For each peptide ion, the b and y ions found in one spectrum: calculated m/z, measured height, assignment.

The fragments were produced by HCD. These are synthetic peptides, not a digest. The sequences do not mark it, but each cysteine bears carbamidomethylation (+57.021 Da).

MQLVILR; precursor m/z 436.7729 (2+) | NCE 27
175.119; 60 (y1)
260.106; 400 (b2)
288.203; 60 (y2)
371.253; 10 (y6^2)
373.190; 90 (b3)
401.287; 150 (y3)
472.259; 10 (b4)
500.355; 330 (y4)
613.440; 999 (y5)
741.498; 200 (y6)

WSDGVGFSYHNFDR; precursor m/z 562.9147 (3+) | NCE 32
175.119; 440 (y1)
274.119; 130 (b2)
290.146; 60 (y2)
344.662; 300 (y5^2)
426.193; 130 (y6^2)
437.214; 140 (y3)
469.709; 280 (y7^2)
543.244; 220 (y8^2)
545.235; 50 (b5)
551.257; 579 (y4)
571.754; 999 (y9^2)
621.289; 160 (y10^2)
649.799; 380 (y11^2)
688.316; 599 (y5)
699.299; 40 (b12^2)
707.313; 260 (y12^2)
750.829; 250 (y13^2)
851.379; 270 (y6)
938.411; 549 (y7)
1085.480; 140 (y8)
1142.501; 559 (y9)
1241.570; 20 (y10)
1298.591; 20 (y11)

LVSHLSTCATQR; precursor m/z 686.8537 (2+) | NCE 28
175.119; 60 (y1)
213.160; 110 (b2)
300.192; 50 (b3)
437.251; 210 (b4)
537.261; 340 (y9^2)
550.335; 210 (b5)
580.777; 639 (y10^2)
630.312; 130 (y11^2)
635.293; 120 (y5)
736.341; 190 (y6)
823.373; 999 (y7)
936.457; 500 (y8)
1073.516; 80 (y9)
1160.548; 240 (y10)

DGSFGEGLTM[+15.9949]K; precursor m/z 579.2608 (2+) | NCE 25
147.113; 60 (y1)
173.056; 140 (b2)
260.088; 410 (b3)
294.148; 100 (y2)
395.196; 210 (y3)
407.156; 30 (b4)
449.721; 250 (y8^2)
464.178; 40 (b5)
493.237; 120 (y9^2)
508.280; 40 (y4)
521.747; 20 (y10^2)
565.301; 420 (y5)
593.220; 40 (b6)
650.242; 10 (b7)
694.344; 200 (y6)
751.365; 999 (y7)
763.326; 30 (b8)
864.373; 10 (b9)
898.434; 360 (y8)
985.466; 60 (y9)

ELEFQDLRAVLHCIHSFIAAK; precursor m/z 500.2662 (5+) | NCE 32
147.113; 490 (y1)
218.150; 270 (y2)
243.134; 150 (b2)
289.187; 250 (y3)
387.219; 80 (y7^2)
395.206; 50 (y10^3)
402.271; 270 (y4)
432.901; 80 (y11^3)
443.761; 50 (y8^2)
523.776; 410 (y9^2)
541.636; 80 (y14^3)
549.340; 100 (y5)
579.331; 589 (y15^3)
592.306; 340 (y10^2)
617.673; 999 (y16^3)
621.317; 110 (b15^3)
636.372; 340 (y6)
648.848; 190 (y11^2)
660.360; 779 (y17^3)
698.382; 70 (y12^2)
709.382; 170 (y18^3)
733.900; 70 (y13^2)
773.430; 340 (y7)
862.943; 60 (b14^2)
886.515; 90 (y8)
1046.545; 110 (y9)